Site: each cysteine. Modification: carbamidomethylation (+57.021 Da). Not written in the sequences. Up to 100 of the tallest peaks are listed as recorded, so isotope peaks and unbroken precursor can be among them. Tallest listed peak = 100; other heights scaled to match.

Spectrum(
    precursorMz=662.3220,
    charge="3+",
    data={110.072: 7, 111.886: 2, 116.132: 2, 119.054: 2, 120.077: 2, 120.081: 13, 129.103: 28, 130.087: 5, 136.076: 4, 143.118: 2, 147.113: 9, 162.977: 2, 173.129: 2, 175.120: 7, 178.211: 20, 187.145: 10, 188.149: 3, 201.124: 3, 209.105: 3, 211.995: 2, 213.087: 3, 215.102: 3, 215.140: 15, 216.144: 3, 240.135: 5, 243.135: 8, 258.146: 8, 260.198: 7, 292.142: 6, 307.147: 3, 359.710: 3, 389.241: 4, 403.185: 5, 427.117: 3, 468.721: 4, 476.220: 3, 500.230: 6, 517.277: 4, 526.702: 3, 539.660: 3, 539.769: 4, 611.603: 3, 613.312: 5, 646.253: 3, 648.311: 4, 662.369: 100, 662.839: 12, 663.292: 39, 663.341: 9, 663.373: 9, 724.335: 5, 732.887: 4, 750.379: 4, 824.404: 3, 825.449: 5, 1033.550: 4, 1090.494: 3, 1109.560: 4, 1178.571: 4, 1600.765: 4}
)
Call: no reliable match
Measured neutral mass: 1983.944 Da

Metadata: Species of origin: Borreliella burgdorferi.